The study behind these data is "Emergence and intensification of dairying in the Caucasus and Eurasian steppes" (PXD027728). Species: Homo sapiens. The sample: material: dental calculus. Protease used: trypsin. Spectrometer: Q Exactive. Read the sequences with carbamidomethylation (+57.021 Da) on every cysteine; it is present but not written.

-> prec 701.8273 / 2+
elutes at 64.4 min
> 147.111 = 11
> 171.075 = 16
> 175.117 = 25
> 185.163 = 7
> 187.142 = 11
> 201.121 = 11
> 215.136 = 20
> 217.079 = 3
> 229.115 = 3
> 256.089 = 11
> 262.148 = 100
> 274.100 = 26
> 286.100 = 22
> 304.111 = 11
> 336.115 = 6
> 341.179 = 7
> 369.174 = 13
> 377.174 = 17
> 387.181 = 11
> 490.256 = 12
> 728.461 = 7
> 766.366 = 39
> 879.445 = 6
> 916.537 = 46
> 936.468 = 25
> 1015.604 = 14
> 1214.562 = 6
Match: STDYGIFQ[Deamidated]IN[Deamidated]SR, probability 0.95
Formula: C61H91N15O23; Mass error: -0.8 ppm; Share of listed intensity explained: 62%; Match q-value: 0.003; Protein match: Lysozyme C (LYZ, P61626); Residues: 69-80
What each peak is: 171.075: b2-H2O | 175.117: y1 | 201.121: internal-IN[Deamidated]-CO | 217.079: internal-TD | 229.115: internal-IN[Deamidated] | 262.148: y2 | 286.100: b3-H2O | 304.111: b3 | 336.115: internal-DYG | 377.174: y3 | 490.256: y4 | 766.366: y6 | 879.445: y7 | 936.468: y8 | 1214.562: y10